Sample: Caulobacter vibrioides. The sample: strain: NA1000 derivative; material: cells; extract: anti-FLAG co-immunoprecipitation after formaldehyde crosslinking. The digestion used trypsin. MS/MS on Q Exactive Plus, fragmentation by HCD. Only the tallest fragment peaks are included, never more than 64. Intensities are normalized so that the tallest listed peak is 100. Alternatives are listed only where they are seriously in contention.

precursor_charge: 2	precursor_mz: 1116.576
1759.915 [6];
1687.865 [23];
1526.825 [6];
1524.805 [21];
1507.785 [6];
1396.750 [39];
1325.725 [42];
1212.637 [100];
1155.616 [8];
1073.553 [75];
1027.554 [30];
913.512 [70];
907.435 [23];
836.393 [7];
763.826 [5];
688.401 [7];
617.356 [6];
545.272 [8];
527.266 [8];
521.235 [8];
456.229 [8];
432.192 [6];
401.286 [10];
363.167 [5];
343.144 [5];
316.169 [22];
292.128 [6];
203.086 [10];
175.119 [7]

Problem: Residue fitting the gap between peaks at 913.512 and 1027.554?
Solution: The interval measures 114.042 and matches asparagine (N), residue mass 114.043.

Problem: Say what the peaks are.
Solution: 1212.64 -> y11, 913.51 -> y8, 1325.73 -> y12, 1396.75 -> y13, 1027.55 -> y9, 1687.87 -> y15, 907.44 -> b9, 316.17 -> b3, 1524.81 -> y14, 401.29 -> y3, 203.09 -> b2, 527.27 -> b6-H2O, 545.27 -> b6, 456.23 -> b5-H2O, 1155.62 -> y10, 688.40 -> y6, 836.39 -> b8, 175.12 -> y1, 617.36 -> y5, 1507.79 -> y14-NH3, 292.13 -> int. YQ, 363.17 -> int. AYQ

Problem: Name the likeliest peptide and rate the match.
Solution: MALASAYQAIGQNPQATDLIR (very strong, 99%)

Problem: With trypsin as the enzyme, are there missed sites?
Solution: Zero.

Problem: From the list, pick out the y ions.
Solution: y1, y3, y5, y6, y8, y9, y10, y11, y12, y13, y14 and y15.

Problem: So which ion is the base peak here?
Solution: Identity of m/z 1212.637: y11 - the last 11 residues (GQNPQATDLIR), charge 1+.

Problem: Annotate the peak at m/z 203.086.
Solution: At m/z 203.086 the ion is b2, which denotes the first 2 residues (MA), charge 1+.